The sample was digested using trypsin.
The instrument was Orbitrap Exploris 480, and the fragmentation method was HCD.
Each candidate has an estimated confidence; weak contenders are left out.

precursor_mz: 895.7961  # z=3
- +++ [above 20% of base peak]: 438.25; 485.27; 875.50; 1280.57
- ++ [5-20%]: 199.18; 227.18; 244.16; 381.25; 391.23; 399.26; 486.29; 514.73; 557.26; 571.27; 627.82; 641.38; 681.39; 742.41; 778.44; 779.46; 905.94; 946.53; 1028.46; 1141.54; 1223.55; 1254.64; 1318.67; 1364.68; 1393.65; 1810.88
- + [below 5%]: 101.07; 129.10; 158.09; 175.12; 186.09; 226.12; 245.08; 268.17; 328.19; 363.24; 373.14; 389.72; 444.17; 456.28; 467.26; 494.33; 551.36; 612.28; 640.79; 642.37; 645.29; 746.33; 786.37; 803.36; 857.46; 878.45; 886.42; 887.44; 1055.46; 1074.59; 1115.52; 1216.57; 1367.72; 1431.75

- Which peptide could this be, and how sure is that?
  NADKSETGPQIIIDEQAPPPVPGSPK
Confidence in the match: near certain, 99%

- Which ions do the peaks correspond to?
  y2 at 244.16 | y5 at 485.27 | y7 at 681.39 | y8 at 778.44 | y8++ at 389.72 | y9 at 875.50 | y9++ at 438.25 | y10 at 946.53 | y11 at 1074.59 | y13 at 1318.67 | y14 at 1431.75 | b2 at 186.09 | b6 at 645.29 | b7 at 746.33 | b8 at 803.36 | b10 at 1028.46 | b10++ at 514.73 | b11 at 1141.54 | b11++ at 571.27 | b12 at 1254.64 | b12++ at 627.82 | b13 at 1367.72 | b17 at 1810.88 | b17++ at 905.94 | y1-H2O at 129.10 | y5-H2O at 467.26 | a2 at 158.09 | internal PQ at 226.12 | internal DE at 245.08 | internal DEQ at 373.14 | internal PPPV at 391.23 | internal DEQA at 444.17 | immonium Q at 101.07
Probably mixed in: ILATLGPASSEESM[+15.9949]IEK, 2+, precursor 896.46. Ions: b2 at 227.18 | b4 at 399.26 | y9 at 1055.46 | y11 at 1223.55 | y12 at 1280.57 | y13 at 1393.65